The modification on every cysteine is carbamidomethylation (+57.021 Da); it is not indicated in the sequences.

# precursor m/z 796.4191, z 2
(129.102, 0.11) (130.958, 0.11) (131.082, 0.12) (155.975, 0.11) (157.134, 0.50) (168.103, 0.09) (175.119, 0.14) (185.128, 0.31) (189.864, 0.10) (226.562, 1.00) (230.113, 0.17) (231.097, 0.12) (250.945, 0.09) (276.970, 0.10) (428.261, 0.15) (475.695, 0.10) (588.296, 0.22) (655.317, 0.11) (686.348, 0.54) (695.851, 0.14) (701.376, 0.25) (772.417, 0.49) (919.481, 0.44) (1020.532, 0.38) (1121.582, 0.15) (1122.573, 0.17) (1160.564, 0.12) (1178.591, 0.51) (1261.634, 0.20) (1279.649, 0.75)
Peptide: ALQTGTTFALCGPVR
Est. probability: 99%
Chemical formula: C69H114N20O21S
Error: +3.0 ppm
Share of listed intensity explained: 61%
From protein: 40S ribosomal protein S21 (FOMPIDRAFT_1027030, S8FYR8)
Residues: 45-59
Measured neutral mass: 1590.824 Da
Residues whose order the peaks leave open: A1-L2, G12-V14
Annotation: [(1279.649, "y12"), (1178.591, "y11"), (157.134, "a2"), (772.417, "y7"), (919.481, "y8"), (1020.532, "y9"), (185.128, "b2"), (701.376, "y6"), (588.296, "y5"), (1261.634, "y12-H2O"), (230.113, "QT internal"), (428.261, "y4"), (1121.582, "y10"), (175.119, "y1"), (695.851, "y13-NH3 2+")]

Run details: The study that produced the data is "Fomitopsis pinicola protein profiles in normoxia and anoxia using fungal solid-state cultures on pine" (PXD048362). The sample analysed here came from Fomitopsis pinicola. Digestion of the proteins employed trypsin. The instrument in this experiment was Orbitrap Exploris 480.